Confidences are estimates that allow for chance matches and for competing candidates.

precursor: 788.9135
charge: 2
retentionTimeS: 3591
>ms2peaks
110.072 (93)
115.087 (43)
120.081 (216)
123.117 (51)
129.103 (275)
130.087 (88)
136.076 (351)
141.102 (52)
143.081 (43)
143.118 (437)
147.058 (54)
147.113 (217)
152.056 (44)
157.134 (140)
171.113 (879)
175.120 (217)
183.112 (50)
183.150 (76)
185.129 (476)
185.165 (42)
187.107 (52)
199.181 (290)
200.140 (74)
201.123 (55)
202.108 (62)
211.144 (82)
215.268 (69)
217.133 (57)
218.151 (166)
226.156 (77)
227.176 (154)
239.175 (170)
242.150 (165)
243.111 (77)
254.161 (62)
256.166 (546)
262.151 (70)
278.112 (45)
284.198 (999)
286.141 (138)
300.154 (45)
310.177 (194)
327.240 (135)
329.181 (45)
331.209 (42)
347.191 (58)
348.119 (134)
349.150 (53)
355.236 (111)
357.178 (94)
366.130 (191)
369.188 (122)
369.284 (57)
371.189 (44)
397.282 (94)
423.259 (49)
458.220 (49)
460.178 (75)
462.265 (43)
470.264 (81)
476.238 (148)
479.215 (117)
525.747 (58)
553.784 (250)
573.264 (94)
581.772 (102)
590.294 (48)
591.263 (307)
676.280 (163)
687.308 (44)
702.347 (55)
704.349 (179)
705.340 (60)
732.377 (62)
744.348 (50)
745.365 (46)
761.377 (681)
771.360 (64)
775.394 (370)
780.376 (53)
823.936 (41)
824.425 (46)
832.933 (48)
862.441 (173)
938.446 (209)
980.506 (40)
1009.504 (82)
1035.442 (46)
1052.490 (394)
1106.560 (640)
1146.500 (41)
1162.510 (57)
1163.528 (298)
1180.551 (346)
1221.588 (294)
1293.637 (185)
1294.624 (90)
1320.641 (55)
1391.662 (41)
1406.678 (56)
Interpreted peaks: 147.113 y1 +K, 218.151 y2 +A, 347.191 y3 +E, 476.238 y4 +E, 591.263 y5 +D, 704.349 y6 +I, 938.446 y8 +YA, 1052.490 y9 +N, 1180.551 y10 +Q, 1293.637 y11 +I, 171.113 b2 +AV, 284.198 b3 +L, 397.282 b4 +I, 129.103 y1-H2O, 130.087 y1-NH3, 200.140 y2-H2O, 201.123 y2-NH3, 329.181 y3-H2O, 1163.528 y10-NH3, 581.772 y10-H2O^2, 143.118 a2, 369.284 a4, 300.154 internal AID, 349.150 internal NYA, 355.236 internal LIQ, 136.076 immonium Y
Top candidate: AVLIQNYAIDEEAK
Estimated confidence: almost certain
Elemental formula: C70H113N17O24; Calculated monoisotopic mass: 1575.8144 Da; Precursor mass error: -1.3 ppm; Matched intensity: 41%; Cleavages seen: 11 of 13; Organism: Ectocarpus siliculosus; Precursor neutral mass: 1575.812 Da; Order not fixed by the main ion series: A1-V2, Y7-A8

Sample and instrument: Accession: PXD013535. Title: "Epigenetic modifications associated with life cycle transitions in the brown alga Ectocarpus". The sample comes from Ectocarpus siliculosus. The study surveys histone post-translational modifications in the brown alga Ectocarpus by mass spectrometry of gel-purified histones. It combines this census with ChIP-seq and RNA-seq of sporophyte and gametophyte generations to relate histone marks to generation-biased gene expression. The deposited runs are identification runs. Recorded for this sample: strain: Ec32; material: histones from isolated nuclei; extract: acid-extracted histones, SDS-PAGE gel band, protease digest. The peptides result from digestion with trypsin. Acquired on Q Exactive HF-X with HCD.